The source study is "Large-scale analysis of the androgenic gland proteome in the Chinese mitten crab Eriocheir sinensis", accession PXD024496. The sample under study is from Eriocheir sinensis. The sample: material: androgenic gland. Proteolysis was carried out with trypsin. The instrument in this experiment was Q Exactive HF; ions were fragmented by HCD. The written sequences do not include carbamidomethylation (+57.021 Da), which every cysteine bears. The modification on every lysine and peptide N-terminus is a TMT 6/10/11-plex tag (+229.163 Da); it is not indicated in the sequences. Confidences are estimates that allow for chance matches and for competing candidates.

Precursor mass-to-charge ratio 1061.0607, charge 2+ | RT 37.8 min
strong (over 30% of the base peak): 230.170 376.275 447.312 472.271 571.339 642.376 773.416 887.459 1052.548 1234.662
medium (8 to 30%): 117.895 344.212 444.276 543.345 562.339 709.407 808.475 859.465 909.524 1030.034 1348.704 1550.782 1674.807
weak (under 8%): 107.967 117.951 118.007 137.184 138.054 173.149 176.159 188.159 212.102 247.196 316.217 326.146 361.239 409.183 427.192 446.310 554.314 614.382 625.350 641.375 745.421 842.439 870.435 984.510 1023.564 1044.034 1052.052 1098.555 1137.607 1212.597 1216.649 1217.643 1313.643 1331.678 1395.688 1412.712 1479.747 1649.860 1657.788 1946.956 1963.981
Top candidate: NQVAMNPNNTVFDAK [high, 99%]
Elemental formula: C86[13C]8H151N23[15N]2O28S
Monoisotopic mass: 2120.1090 Da
Bonds covered: 14 of 14
Observed mass: 2120.107 Da
Stretches of unproven order: none
Assignments: {"int NP": 212.10, "whole tag": 230.17, "a1": 316.22, "int NPN": 326.15, "b1": 344.21, "y1": 376.28, "int PNNT": 427.19, "a2": 444.28, "y2": 447.31, "b2": 472.27, "a3": 543.35, "b3-NH3": 554.31, "y3": 562.34, "b3": 571.34, "a4": 614.38, "b4-NH3": 625.35, "b4": 642.38, "y4": 709.41, "a5": 745.42, "b5": 773.42, "y5": 808.48, "a6": 859.47, "b6-NH3": 870.44, "b6": 887.46, "y6": 909.52, "b7": 984.51, "y7": 1023.56, "p-H2O++": 1052.05, "p-NH3++": 1052.55, "b8": 1098.56, "y8": 1137.61, "b9": 1212.60, "y9-H2O": 1216.65, "y9-NH3": 1217.64, "y9": 1234.66, "b10": 1313.64, "y10-NH3": 1331.68, "y10": 1348.70, "b11-NH3": 1395.69, "b11": 1412.71, "y11": 1479.75, "y12": 1550.78, "y13": 1649.86, "b13-NH3": 1657.79, "b13": 1674.81}